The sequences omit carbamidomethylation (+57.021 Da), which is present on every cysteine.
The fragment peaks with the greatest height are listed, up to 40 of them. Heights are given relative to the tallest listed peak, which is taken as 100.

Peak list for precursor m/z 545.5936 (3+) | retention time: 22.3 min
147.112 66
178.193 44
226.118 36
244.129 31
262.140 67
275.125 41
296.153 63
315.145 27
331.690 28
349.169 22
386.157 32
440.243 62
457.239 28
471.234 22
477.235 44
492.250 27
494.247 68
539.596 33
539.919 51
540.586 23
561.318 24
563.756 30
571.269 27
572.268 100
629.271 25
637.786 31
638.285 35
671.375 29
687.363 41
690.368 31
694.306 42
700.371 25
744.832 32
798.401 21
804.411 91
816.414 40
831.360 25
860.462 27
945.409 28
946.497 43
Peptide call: ARHEPVNHSDMVDK
Conf.: confident
Molecular formula: C67H107N23O23S; Precursor error: -2.5 ppm; Bond coverage: 9 of 13; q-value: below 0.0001; From protein: Unconventional myosin-VIIa (MYO7A, Q13402); Position in protein: 932-945; Neutral mass: 1633.759 Da; Order not fixed by the main ion series: A1-E4, S9-D10
Annotation: 147.11 [y1]; 262.14 [y2]; 492.25 [y4]; 694.31 [y6]; 831.36 [y7]; 945.41 [y8]; 571.27 [y10++]; 494.25 [b4]; 296.15 [b5++]; 690.37 [b6]; 804.41 [b7]; 471.23 [b8++]; 572.27 [b10++]; 637.79 [b11++]; 744.83 [b13++]; 244.13 [y2-H2O]; 563.76 [b10-NH3++]; 629.27 [b11-NH3++]; 539.60 [p-H2O+++]; 539.92 [p-NH3+++]; 638.29 [b11++ isotope]

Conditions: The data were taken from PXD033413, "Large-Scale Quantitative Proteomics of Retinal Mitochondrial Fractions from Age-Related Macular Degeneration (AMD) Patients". The origin of the sample is Homo sapiens. Sample details: material: retinal pigment epithelium, organelle-enriched fraction; clinical group: early AMD (Minnesota Grading System stage 2). Enzyme used for proteolysis: trypsin. Data were collected on Orbitrap Fusion Lumos.